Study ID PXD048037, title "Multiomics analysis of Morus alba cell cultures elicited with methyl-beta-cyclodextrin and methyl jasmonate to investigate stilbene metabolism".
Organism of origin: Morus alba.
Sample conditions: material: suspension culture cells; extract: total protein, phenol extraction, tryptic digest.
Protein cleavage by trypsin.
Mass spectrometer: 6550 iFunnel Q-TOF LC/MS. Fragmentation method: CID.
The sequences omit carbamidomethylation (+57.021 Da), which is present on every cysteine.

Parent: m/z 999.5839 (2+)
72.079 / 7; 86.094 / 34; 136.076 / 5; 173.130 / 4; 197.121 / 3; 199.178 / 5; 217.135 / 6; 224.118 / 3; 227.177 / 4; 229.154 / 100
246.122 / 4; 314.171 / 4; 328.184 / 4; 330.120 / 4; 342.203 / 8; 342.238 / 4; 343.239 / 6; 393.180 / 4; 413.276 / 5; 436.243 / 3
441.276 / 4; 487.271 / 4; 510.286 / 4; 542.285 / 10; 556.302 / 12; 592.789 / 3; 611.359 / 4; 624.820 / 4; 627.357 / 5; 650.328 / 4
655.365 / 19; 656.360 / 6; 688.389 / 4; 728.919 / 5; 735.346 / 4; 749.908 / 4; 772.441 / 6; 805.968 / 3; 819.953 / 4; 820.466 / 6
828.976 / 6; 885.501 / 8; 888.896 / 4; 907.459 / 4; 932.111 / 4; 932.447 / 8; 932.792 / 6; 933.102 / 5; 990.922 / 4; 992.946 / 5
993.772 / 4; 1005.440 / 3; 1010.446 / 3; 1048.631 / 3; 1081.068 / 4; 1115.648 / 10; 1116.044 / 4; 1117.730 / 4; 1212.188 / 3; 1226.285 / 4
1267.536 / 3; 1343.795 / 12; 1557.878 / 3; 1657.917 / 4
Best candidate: LIDVDVPVVGGHAGITILPL
Certainty: 70%
Measured neutral mass: 1997.153 Da
Ions assigned: 229.154 = y2 | 342.238 = y3 | 1048.631 = y11 | 1343.795 = y14 | 1557.878 = y16 | 227.177 = b2 | 342.203 = b3 | 441.276 = b4 | 556.302 = b5 | 655.365 = b6 | 772.441 = b16++ | 828.976 = b17++ | 885.501 = b18++ | 656.360 = b14-H2O++ | 819.953 = b17-H2O++ | 199.178 = a2 | 413.276 = a4 | 314.171 = internal VDV | 328.184 = internal IDV | 72.079 = imm V | 86.094 = imm L/I